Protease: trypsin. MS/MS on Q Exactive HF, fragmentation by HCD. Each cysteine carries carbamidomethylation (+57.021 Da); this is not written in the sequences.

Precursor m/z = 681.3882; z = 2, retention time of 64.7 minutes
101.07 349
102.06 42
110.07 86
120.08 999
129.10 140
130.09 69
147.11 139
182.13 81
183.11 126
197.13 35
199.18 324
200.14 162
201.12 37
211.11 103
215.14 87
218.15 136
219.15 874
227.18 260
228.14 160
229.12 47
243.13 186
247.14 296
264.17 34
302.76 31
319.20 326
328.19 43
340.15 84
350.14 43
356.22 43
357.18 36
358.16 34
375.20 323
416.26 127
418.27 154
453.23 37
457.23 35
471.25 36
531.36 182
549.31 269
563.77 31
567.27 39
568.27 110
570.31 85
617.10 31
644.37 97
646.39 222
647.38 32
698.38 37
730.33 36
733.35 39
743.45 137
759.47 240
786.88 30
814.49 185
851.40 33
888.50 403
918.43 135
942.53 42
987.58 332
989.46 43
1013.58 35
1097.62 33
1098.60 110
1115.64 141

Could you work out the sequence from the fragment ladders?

The precursor sits at m/z 681.3882 with charge 2+, so the neutral mass is 1360.762 Da.

With water plus a proton (19.018) as the starting point, the y ladder from the C-terminus reads:
y1 147.11: +128.09 = K
y2 218.15: +71.04 = A
y3 319.20: +101.05 = T
y4 418.27: +99.07 = V
y5 531.36: +113.09 = L/I
y6 646.39: +115.03 = D
y7 759.47: +113.08 = L/I
y8 888.50: +129.03 = E
y9 987.58: +99.08 = V
y10 1115.64: +128.06 = Q
Intact peptide (MH+) less the final y ion: 246.13 = a gap, perhaps F + V

Beginning at a proton (1.007), read the b ions from the N-terminus:
b2 247.14: +246.13 = a gap, perhaps F + V
b3 375.20: +128.06 = Q

Partial sequence: {246.13}QVELDLVTAK. Each L may be isoleucine.

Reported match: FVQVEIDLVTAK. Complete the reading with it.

246.13 Da is FV, whose residues add up to 246.137.
Calculated mass 1360.760 Da; observed 1360.762 Da.

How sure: secure
Fragment assignments:
immonium F 120.08
a2 219.15
y8 888.50
immonium Q 101.07
y9 987.58
y3 319.20
b3 375.20
b2 247.14
y10-H2O++ 549.31
y7 759.47
y6 646.39
int(EI) 243.13
y5 531.36
y2-H2O 200.14
int(VQ) 228.14
y4 418.27
y10 1115.64
y1-H2O 129.10
y1 147.11
y2 218.15
y10-NH3 1098.60
int(VE-H2O) 211.11
int(EI-CO) 215.14
int(EID-H2O) 340.15
y1-NH3 130.09
int(VE) 229.12
immonium E 102.06
y2-NH3 201.12
b6-H2O 698.38
int(EIDL) 471.25
int(QVE) 357.18
int(VEID) 457.23
int(EID) 358.16
y10-H2O 1097.62